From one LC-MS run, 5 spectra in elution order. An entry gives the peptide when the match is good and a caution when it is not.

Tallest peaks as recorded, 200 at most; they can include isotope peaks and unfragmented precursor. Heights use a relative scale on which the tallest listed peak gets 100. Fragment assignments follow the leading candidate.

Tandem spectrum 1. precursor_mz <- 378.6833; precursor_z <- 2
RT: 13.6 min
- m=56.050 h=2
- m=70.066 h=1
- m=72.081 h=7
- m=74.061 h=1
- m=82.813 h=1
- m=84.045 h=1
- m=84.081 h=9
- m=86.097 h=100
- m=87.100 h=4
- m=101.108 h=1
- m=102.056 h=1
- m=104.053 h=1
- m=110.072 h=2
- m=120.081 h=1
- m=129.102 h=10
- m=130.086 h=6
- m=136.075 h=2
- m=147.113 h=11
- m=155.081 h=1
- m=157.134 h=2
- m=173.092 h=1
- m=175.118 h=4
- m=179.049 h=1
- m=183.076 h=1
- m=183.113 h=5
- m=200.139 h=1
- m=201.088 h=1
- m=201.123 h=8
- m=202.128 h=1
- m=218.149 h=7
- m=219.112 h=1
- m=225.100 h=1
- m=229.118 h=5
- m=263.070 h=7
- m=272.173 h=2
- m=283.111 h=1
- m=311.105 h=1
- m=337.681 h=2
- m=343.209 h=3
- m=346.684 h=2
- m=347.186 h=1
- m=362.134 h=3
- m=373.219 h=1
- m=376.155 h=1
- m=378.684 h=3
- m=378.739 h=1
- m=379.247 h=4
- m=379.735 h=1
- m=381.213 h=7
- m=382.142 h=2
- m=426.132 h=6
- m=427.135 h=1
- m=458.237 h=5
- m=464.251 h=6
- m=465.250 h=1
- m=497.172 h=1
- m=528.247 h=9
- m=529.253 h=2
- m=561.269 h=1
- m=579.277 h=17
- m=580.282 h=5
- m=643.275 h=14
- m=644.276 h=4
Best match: not identified

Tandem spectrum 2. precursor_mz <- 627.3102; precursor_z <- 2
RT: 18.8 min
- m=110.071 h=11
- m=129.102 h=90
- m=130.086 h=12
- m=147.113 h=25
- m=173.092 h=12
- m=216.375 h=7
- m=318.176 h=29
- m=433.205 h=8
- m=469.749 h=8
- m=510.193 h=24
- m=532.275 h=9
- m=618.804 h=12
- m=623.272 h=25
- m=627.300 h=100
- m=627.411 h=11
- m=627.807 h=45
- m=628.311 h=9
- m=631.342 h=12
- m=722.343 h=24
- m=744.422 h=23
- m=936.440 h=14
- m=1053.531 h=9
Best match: unidentified

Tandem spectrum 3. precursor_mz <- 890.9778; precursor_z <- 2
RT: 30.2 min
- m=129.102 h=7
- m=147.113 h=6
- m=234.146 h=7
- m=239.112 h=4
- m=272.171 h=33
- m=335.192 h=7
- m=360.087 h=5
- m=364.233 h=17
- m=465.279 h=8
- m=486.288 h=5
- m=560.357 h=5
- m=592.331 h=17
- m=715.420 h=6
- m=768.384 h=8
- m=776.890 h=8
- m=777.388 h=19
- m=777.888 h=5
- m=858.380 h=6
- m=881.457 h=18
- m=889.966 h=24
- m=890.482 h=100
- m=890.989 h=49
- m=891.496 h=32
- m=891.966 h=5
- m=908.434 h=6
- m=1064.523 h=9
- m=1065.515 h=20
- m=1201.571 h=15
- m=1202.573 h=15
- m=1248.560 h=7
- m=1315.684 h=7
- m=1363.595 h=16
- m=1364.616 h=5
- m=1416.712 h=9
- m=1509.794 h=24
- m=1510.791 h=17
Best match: no confident match
Part of the spectrum fits: LLHTLHGVNSDSGLTSK/2 at m/z 889.97, with 147.113 y1; 234.146 y2; 335.192 y3; 364.233 b3; 465.279 b4; 592.331 y6; 908.434 y9; 1064.523 y11

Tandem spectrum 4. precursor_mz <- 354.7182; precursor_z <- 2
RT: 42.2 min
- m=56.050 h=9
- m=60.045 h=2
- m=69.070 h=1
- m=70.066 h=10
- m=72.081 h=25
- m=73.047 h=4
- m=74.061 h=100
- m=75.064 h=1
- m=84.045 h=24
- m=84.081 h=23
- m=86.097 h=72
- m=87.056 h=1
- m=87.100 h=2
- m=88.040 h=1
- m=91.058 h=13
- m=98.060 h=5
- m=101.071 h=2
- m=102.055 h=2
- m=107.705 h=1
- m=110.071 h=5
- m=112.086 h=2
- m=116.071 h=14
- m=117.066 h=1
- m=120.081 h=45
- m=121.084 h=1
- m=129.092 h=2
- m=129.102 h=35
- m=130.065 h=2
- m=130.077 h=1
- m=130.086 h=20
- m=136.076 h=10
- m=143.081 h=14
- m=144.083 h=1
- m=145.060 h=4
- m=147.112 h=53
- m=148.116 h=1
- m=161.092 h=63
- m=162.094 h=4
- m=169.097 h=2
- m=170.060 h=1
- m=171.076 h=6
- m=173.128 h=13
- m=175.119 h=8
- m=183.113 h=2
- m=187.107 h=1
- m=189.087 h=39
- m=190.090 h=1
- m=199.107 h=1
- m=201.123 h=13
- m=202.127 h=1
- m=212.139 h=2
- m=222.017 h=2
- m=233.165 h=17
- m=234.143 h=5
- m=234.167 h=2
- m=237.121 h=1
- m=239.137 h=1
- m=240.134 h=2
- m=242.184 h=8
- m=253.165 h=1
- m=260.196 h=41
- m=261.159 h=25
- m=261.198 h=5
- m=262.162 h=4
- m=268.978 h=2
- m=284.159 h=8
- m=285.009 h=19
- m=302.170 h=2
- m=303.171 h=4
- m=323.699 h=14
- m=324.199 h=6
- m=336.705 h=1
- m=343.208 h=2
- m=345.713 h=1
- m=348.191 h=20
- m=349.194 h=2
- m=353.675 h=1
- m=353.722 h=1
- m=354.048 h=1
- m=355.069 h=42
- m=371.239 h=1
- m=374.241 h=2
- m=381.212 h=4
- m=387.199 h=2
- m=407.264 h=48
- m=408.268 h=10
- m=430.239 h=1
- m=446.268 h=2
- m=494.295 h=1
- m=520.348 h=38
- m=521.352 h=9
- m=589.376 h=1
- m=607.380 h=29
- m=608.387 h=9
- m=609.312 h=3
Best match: none found

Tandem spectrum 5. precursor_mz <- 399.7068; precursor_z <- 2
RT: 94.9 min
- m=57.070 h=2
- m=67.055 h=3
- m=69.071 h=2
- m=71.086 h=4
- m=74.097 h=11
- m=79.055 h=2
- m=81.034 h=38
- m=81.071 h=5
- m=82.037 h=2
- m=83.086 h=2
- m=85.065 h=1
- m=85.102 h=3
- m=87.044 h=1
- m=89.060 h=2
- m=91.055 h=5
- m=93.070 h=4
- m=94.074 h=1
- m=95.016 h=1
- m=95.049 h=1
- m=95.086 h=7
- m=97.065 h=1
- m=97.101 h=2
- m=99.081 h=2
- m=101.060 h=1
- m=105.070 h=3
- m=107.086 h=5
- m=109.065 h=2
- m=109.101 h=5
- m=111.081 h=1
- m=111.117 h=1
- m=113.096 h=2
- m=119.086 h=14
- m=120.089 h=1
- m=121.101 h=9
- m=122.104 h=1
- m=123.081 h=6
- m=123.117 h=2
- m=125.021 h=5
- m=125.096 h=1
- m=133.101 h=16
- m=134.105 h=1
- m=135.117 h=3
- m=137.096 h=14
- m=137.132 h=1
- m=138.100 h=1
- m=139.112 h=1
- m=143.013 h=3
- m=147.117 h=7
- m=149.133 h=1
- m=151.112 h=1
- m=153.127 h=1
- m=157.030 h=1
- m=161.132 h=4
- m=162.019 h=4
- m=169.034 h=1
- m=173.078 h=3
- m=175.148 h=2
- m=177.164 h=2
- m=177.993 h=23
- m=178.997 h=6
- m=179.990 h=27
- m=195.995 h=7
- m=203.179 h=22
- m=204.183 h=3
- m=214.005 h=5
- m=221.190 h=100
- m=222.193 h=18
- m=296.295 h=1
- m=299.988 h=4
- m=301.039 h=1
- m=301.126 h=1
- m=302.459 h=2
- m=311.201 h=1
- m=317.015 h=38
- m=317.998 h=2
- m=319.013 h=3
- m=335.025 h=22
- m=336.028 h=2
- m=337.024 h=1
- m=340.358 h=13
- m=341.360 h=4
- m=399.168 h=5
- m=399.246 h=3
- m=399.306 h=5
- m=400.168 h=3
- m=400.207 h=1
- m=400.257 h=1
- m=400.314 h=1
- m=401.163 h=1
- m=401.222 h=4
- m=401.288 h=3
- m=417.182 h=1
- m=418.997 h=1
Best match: no reliable match

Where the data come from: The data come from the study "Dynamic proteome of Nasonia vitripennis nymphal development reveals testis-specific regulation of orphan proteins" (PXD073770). Species: Nasonia vitripennis. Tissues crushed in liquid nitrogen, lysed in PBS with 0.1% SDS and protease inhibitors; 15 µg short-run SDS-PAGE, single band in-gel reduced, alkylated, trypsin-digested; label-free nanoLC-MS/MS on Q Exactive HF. Proteins were cut into peptides with trypsin. Which instrument? Q Exactive HF.